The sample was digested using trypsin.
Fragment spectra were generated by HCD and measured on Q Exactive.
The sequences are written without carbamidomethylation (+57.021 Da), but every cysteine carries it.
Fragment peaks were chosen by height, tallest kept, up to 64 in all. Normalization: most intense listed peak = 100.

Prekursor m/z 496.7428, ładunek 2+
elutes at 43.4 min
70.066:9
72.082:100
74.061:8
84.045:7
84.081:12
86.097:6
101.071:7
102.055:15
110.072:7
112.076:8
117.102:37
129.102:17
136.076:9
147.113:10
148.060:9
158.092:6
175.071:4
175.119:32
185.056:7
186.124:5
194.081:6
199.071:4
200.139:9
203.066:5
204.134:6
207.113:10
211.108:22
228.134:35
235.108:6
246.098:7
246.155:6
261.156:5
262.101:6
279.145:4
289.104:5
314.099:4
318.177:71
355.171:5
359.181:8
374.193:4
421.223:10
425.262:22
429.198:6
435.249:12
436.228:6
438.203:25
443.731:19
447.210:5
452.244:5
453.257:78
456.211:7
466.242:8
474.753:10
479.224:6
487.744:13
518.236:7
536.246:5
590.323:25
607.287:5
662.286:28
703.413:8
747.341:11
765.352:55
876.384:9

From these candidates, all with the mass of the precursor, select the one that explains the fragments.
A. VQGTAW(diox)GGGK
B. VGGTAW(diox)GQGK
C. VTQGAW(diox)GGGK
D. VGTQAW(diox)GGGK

The answer is VQGTAW(diox)GGGK, option A. Counting the matched b and y ions gives 9 for A, 4 for B, 7 for C and 7 for D.

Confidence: fairly high, 90%
Fragment assignments: 72.082 -> V immonium, 74.061 -> T immonium, 84.045 -> Q-NH3 immonium, 84.081 -> K-NH3 immonium, 101.071 -> Q immonium, 129.102 -> y1-H2O+, 147.113 -> y1+, 186.124 -> y2-H2O+, 200.139 -> a2+, 204.134 -> y2+, 211.108 -> b2-NH3+, 228.134 -> b2+, 261.156 -> y3+, 318.177 -> y4+, 438.203 -> y9-H2O++, 447.210 -> y9++, 536.246 -> y5+, 607.287 -> y6+, 747.341 -> y8-H2O+, 765.352 -> y8+, 876.384 -> y9-NH3+